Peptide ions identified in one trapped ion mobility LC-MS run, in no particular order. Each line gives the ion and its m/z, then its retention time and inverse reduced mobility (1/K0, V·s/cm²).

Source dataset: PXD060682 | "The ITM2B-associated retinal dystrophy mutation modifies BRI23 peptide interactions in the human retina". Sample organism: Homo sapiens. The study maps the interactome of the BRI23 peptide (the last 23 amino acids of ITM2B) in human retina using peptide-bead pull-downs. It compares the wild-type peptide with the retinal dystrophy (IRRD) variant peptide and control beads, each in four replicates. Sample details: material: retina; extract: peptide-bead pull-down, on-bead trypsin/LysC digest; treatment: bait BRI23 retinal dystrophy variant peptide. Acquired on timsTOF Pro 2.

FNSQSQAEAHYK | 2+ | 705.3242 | 7.8 min | 1.009
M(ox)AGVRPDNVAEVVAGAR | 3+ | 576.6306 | 24.3 min | 0.868
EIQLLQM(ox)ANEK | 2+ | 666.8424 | 31.7 min | 0.958
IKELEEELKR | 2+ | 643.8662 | 13.7 min | 0.977
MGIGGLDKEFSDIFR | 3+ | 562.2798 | 40.3 min | 0.828
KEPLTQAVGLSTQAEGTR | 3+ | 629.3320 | 19.9 min | 0.933
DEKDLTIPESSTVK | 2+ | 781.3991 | 17.9 min | 1.047
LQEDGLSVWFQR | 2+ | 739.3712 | 37.2 min | 1.013
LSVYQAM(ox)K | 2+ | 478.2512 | 12.3 min | 0.806
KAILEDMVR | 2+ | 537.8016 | 20.2 min | 0.894
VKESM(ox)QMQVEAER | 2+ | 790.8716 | 13.3 min | 1.045
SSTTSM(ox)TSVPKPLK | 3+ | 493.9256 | 10.5 min | 0.821
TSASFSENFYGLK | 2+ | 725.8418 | 30.2 min | 1.014
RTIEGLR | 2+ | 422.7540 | 8.9 min | 0.795
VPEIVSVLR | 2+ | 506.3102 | 32.6 min | 0.854
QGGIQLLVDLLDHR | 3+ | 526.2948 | 42.4 min | 0.822
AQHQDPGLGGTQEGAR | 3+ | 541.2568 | 7.7 min | 0.786